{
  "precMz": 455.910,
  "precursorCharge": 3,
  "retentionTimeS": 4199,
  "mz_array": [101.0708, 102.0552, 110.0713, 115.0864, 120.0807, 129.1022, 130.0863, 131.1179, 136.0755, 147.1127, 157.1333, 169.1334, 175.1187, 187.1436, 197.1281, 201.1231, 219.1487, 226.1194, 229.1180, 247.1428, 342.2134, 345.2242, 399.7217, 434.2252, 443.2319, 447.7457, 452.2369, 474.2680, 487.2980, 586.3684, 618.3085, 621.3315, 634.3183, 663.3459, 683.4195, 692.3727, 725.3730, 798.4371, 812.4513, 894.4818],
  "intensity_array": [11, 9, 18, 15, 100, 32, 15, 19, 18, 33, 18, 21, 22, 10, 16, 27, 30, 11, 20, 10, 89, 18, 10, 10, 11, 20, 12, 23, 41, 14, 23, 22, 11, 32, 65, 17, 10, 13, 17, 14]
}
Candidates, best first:
* LQETPHIDWVK: 60%
Measured neutral mass: 1364.708 Da
Peaks accounted for: 147.1127 [y1], 129.1022 [y1-H2O], 618.3085 [y10-NH3(2+)], 447.7457 [y7(2+)], 110.0713 [imm H], 130.0863 [y1-NH3], 894.4818 [y7], 101.0708 [imm Q], 102.0552 [imm E]
Looks chimeric with: HLVHEVTSPQAFEGLR/4 at m/z 455.74, with 175.1187 [y1], 345.2242 [y3], 474.2680 [y4], 621.3315 [y5], 692.3727 [y6]

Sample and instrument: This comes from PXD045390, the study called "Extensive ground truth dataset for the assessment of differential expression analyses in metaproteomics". The protease here was trypsin. Data were collected with HCD fragmentation on Orbitrap Exploris 480.